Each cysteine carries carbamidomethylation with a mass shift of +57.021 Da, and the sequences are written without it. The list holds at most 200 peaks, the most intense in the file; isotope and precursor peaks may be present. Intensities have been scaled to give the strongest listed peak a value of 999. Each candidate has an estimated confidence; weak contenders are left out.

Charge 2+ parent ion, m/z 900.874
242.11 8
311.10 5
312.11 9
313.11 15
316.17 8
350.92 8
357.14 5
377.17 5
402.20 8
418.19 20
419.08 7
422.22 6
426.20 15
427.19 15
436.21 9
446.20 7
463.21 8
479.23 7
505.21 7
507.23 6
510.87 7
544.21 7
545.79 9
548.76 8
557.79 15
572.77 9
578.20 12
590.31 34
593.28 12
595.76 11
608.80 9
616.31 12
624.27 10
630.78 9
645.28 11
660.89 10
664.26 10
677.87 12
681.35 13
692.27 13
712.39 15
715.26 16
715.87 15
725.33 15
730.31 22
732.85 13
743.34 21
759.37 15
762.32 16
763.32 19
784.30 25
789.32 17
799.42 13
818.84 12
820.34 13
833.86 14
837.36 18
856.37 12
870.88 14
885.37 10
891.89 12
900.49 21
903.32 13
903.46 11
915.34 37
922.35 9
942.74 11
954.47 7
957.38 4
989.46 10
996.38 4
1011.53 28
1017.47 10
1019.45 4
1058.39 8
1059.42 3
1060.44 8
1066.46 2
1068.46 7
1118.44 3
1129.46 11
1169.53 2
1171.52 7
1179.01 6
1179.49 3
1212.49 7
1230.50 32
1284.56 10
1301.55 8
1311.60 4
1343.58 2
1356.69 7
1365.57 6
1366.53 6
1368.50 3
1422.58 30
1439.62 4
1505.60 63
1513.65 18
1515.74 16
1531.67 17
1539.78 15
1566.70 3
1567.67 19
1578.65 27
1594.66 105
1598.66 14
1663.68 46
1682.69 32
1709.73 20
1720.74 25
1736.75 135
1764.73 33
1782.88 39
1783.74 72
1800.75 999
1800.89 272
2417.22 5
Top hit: M(ox)YFLTAHHCGMGTAST (probable, 90%)
Modified residues: oxidation on M1
Calculated monoisotopic mass: 1799.7429 Da
Explained intensity: 48%
Source protein: Protease 1 (P15636)
Species: Achromobacter lyticus
Ions assigned: b2 = 311.10; y5-H2O = 418.19; y5 = 436.21; y7 = 624.27; b6-H2O = 725.33; b6 = 743.34; b13^2 = 762.32; y8 = 784.30; precursor-H2O^2 = 891.89; a8 = 989.46; b8 = 1017.47; y11 = 1129.46; y12-H2O = 1212.49; y12 = 1230.50; y13 = 1343.58; b11 = 1365.57; b12 = 1422.58; b13-H2O = 1505.60; b14 = 1594.66; b15-H2O = 1663.68; precursor = 1800.75

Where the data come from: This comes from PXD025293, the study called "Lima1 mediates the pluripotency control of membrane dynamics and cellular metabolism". Sample from Mus musculus. Experimental condition: treatment: proximity-dependent biotinylation of Lima1 interactors; extract: anti-biotin antibody enrichment of biotinylated peptides. enzyme=trypsin. Instrument of acquisition: timsTOF Pro. These are deconvoluted peaks, so an ion of higher charge, the precursor included, can appear at its 1+ m/z.